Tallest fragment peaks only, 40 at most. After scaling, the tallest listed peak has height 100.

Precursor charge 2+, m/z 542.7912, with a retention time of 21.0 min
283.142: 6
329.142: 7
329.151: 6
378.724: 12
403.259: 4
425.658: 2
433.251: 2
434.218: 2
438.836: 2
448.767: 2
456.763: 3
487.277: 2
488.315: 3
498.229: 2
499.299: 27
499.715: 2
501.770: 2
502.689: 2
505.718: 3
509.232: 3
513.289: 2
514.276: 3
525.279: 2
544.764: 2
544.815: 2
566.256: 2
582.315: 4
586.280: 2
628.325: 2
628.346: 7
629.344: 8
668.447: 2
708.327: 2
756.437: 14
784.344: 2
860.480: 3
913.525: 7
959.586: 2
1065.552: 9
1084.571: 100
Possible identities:
1. GDGVKEPLNR [firm]
PTMs: none
Chemical formula: C45H77N15O16
Monoisotopic mass: 1083.5673 Da
Precursor mass error: +0.5 ppm
Matched intensity: 65%
Bond coverage: 5 of 9
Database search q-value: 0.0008
Order taken from the database: G3-V4, P7-R10
Peak labels:
- 499.299: y4
- 628.346: y5
- 756.437: y6
- 378.724: y6²⁺
- 456.763: y8²⁺
- 514.276: y9²⁺
- 329.142: b4
- 586.280: b6
- 1084.571: parent

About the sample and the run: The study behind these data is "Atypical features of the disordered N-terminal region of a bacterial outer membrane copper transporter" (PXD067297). The sample was obtained from Caulobacter vibrioides NA1000. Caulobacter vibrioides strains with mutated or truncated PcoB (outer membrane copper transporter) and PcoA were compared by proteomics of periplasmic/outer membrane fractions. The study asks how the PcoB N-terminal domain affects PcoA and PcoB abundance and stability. Conditions of this sample: strain: NA1000; medium: PYE. Enzyme used for proteolysis: trypsin. Spectra from timsTOF Pro.